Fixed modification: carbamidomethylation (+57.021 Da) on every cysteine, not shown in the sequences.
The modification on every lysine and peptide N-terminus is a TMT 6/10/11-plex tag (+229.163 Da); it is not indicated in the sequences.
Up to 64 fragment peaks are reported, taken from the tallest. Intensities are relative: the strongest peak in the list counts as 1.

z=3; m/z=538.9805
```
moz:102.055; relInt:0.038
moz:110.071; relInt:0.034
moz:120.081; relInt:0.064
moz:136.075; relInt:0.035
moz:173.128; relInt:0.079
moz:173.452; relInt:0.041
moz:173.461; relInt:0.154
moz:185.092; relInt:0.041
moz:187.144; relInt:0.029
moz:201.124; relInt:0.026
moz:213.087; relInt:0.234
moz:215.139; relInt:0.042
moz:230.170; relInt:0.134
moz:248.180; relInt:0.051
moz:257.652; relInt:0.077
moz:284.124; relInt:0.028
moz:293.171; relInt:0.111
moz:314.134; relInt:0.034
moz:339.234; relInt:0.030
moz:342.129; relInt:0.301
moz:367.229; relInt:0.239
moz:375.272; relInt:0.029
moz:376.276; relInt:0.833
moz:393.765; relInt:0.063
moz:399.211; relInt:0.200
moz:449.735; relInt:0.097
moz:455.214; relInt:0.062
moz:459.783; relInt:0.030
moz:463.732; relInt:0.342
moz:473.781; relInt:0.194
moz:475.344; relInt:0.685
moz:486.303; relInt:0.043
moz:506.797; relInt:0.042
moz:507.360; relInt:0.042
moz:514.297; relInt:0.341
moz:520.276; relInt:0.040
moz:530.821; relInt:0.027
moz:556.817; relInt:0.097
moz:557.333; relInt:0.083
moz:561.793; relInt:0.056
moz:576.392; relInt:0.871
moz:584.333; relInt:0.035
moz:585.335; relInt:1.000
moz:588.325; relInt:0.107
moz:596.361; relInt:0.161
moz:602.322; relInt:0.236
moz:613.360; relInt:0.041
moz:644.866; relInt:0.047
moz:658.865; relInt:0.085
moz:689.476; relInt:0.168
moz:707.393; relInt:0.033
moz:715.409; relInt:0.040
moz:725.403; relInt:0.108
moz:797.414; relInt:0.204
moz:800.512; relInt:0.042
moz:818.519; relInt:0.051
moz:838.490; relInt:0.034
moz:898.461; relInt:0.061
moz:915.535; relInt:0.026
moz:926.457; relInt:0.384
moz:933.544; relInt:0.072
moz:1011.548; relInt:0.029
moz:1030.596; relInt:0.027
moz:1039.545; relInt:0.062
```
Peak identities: 102.055 is imm. E; 110.071 is imm. H; 120.081 is imm. F; 173.128 is int TV-CO; 185.092 is int PD-CO; 187.144 is int LT-CO; 201.124 is int TV; 213.087 is int PD; 215.139 is int LT; 230.170 is intact tag; 257.652 is b2(2+); 284.124 is int APD; 293.171 is b3(2+); 339.234 is a1; 342.129 is int PDE; 367.229 is b1; 376.276 is y1; 399.211 is b5(2+); 455.214 is int PDEL; 463.732 is b6(2+); 475.344 is y2; 486.303 is a2; 506.797 is y7-H2O(2+); 514.297 is b2; 520.276 is b7(2+); 561.793 is b8-H2O(2+); 576.392 is y3; 585.335 is b3; 689.476 is y4; 797.414 is b5; 800.512 is y5-H2O; 818.519 is y5; 898.461 is a6; 915.535 is y6-H2O; 926.457 is b6; 933.544 is y6; 1011.548 is a7; 1030.596 is y7; 1039.545 is b7
Ranking:
1. HFAPDELTVK	99%
Mods: only the fixed ones; Chemical formula: C69[13C]8H121N15[15N]2O20; Precursor mass error: +0.9 ppm; Explained intensity: 79%; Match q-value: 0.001; Taxon: Homo sapiens; Cleavage: one end was not made by the enzyme; Order not fixed by the main ion series: none

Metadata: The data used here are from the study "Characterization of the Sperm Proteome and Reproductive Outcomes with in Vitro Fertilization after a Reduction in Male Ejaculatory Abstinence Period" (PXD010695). The sample was obtained from Homo sapiens. Sample conditions: material: sperm from semen; clinical group: normal. Proteins were cut into peptides with trypsin. These are HCD spectra acquired on Orbitrap Fusion.